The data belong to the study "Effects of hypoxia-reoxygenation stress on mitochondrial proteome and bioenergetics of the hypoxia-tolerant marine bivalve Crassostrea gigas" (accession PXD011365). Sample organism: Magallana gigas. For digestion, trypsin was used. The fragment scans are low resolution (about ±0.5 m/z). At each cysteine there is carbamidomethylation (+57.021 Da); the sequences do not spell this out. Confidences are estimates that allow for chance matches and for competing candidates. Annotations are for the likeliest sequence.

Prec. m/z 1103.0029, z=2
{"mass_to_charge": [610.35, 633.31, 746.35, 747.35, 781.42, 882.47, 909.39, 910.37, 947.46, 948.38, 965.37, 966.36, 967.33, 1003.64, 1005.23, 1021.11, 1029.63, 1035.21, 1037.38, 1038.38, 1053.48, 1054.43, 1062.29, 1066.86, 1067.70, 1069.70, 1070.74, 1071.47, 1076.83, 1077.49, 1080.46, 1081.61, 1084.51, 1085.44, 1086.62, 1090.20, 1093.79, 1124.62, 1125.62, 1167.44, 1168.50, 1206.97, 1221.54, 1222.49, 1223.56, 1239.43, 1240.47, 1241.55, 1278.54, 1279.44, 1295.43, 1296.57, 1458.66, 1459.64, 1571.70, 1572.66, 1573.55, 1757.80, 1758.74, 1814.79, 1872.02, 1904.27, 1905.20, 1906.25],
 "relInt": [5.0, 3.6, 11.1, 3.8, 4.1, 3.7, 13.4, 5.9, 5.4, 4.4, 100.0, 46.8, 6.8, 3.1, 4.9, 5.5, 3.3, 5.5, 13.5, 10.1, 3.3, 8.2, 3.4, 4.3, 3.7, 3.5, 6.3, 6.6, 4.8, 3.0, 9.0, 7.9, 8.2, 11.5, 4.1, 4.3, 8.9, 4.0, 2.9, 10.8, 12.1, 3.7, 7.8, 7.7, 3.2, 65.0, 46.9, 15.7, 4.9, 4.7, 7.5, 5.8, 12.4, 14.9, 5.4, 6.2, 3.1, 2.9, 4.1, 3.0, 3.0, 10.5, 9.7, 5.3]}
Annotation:
| m/z | ion |
|---|---|
| 610.35 | y5 |
| 633.31 | b5 |
| 746.35 | b6 |
| 747.35 | b6 M+1 |
| 781.42 | y7 |
| 909.39 | b7 |
| 910.37 | b7 M+1 |
| 947.46 | y9-H2O |
| 965.37 | y9 |
| 966.36 | y9 M+1 |
| 1037.38 | b8 |
| 1038.38 | b8 M+1 |
| 1080.46 | y10 |
| 1081.61 | y10 M+1 |
| 1167.44 | y11 |
| 1221.54 | b10-H2O |
| 1239.43 | b10 |
| 1240.47 | b10 M+1 |
| 1278.54 | y12-NH3 |
| 1279.44 | y12-NH3 M+1 |
| 1295.43 | y12 |
| 1296.57 | y12 M+1 |
| 1458.66 | y13 |
| 1571.70 | y14 |
| 1572.66 | y14 M+1 |
| 1757.80 | b15 |
| 1814.79 | b16 |
Proposed peptide: HYGFQLYQSDPSGNYGGWK picked at isotope +1 (probable, 90%)
Mods: none; Calculated monoisotopic mass: 2202.9759 Da; Share of listed intensity explained: 66%; Bond coverage: 10 of 18; Precursor neutral mass: 2203.991 Da (M+1 peak)